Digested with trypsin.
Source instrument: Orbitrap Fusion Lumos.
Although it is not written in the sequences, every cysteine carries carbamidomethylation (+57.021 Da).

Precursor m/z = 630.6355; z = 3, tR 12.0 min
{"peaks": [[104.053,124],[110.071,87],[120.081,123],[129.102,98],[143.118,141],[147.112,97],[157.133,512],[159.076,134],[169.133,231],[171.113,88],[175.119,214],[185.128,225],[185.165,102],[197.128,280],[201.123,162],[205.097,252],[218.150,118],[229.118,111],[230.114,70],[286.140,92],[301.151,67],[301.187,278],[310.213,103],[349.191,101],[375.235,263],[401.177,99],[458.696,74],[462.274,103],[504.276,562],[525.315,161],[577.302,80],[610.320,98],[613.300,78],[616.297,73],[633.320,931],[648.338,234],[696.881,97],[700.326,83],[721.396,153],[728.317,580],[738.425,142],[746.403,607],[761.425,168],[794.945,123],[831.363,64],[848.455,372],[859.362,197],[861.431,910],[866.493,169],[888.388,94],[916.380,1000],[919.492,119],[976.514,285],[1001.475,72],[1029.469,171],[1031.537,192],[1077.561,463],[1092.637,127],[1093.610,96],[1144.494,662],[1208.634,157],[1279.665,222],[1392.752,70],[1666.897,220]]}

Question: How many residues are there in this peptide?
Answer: Residue count: 16.

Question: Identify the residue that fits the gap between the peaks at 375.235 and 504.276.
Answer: Gap: 129.041 | Match: glutamate (E) | Residue mass: 129.043

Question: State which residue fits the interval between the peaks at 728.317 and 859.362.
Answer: Measured gap 131.045 versus residue mass 131.040: a match to methionine (M).

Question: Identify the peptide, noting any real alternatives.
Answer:
- DERPTEMGLDLEESLR (firm, 99%)

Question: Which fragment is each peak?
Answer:
- 175.119: y1
- 375.235: y3
- 504.276: y4
- 633.320: y5
- 746.403: y6
- 861.431: y7
- 1031.537: y9
- 401.177: b3
- 728.317: b6
- 859.362: b7
- 916.380: b8
- 458.696: b8++
- 1029.469: b9
- 1144.494: b10
- 616.297: y5-NH3
- 700.326: a6
- 831.363: a7
- 888.388: a8
- 1001.475: a9
- 143.118: GL-CO internal
- 171.113: GL internal
- 201.123: SL internal
- 229.118: LD internal
- 286.140: GLD internal
- 104.053: immonium M

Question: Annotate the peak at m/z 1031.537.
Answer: m/z 1031.537 is y9: the last 9 residues (GLDLEESLR), charge 1+.